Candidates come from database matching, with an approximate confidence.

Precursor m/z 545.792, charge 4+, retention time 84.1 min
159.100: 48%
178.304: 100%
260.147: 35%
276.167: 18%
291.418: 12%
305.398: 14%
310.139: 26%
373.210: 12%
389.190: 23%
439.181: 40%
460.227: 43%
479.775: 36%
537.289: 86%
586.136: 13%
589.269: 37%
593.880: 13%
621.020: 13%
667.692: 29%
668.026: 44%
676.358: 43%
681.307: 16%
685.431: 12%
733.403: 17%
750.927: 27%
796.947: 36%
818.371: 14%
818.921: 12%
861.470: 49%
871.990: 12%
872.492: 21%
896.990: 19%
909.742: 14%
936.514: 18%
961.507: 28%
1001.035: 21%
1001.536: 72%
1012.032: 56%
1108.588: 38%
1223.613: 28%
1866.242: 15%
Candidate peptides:
1. YEEEIKVLSDKLKEAETR: 99%
Intensity explained: 72%
Cleavages seen: 12 of 17
From protein: Tropomyosin alpha-1 chain (TPM1, P09493)
Residues: 221-238
Protein's organism: Homo sapiens
Fragment ions: z(1) (159.10) | z(2) (260.15) | y(2) (276.17) | c(2) (310.14) | z(3) (389.19) | c(3) (439.18) | z(4) (460.23) | z(8)(2+) (479.78) | z(9)(2+) (537.29) | z(5) (589.27) | z(17)(3+) (667.69) | z(17)(3+) 13C (668.03) | c(11)(2+) (676.36) | c(5) (681.31) | z(13)(2+) (750.93) | c(13)(2+) (796.95) | c(14)(2+) (861.47) | z(15)(2+) (871.99) | z(15)(2+) 13C (872.49) | c(15)(2+) (896.99) | z(16)(2+) (936.51) | c(16)(2+) (961.51) | z(17)(2+) (1001.04) | c(17)(2+) (1012.03) | c(9) (1108.59) | c(10) (1223.61)

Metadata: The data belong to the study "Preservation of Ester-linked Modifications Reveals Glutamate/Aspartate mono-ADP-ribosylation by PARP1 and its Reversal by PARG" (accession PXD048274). In terms of species, the sample is from Homo sapiens. The study develops sample preparation that preserves labile ester-linked modifications to detect aspartate/glutamate mono-ADP-ribosylation by PARP1 and its removal by PARG. These runs are mono-ADP-ribose peptide enrichments (AbD43647 antibody) from H2O2-treated HPF1 knockout U2OS cells, prepared as whole cell lysate or nuclear soluble fraction and acquired with HCD- or ETD-based methods. Sample conditions: strain: U2OS; material: cells; genotype: HPF1 knockout; treatment: hydrogen peroxide; dose: 2 mM; time: 10 min; extract: nuclear soluble fraction, mono-ADP-ribose peptide enrichment. Enzymatic digestion was performed using trypsin. Measured on Orbitrap Fusion Lumos (ETD).